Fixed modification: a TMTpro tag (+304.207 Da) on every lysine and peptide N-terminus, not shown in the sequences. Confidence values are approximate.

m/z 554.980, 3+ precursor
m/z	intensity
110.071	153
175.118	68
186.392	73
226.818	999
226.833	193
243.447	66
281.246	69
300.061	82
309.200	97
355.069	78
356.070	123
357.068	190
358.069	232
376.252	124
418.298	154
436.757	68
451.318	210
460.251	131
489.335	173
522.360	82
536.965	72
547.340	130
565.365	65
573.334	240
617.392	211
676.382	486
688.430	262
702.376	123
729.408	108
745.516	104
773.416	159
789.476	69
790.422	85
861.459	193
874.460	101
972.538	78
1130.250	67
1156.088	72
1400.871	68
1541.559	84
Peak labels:
y1 +R	175.118
y4 +EVG	460.251
y5 +I	573.334
y6 +E	702.376
y7 +A	773.416
y8 +T	874.460
b1 +I	418.298
b2 +E	547.340
b3 +E	676.382
Proposed sequence: IEEITAEIEVGR
How sure: 0.99
Modifications: only the fixed ones | Share of listed intensity explained: 26% | Bonds covered: 9 of 11 | Residues the ladder does not order: E9-G11
Looks chimeric with: ALQAIAGPFSQVR/3 at m/z 554.66, with b2 489.335, b3 617.392, b4 688.430, y7 790.422, y8 861.459

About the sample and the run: Proteolysis: trypsin. The experiment used Orbitrap Fusion Lumos as its mass spectrometer.